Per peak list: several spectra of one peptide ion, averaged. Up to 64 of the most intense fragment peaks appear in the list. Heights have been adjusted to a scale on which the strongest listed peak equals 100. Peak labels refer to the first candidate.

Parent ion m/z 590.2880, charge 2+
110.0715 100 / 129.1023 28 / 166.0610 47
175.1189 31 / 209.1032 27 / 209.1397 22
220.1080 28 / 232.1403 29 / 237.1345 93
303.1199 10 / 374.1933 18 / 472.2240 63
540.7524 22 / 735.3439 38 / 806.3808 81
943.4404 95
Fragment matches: 110.0715 immonium H, 175.1189 y1, 209.1032 internal-HA, 209.1397 a2, 232.1403 y2, 237.1345 b2, 374.1933 b3, 472.2240 y8^2, 540.7524 y9^2, 735.3439 y6, 806.3808 y7, 943.4404 y8
Match: VHHAC(+57.02)ITEGR
Confidence: very strong, 99%
Alternatives: n/a
Elemental formula: C48H78N18O15S
Theoretical neutral mass: 1178.5615 Da
Species: Escherichia coli

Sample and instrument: Species: Escherichia coli. MS/MS fragmentation: HCD.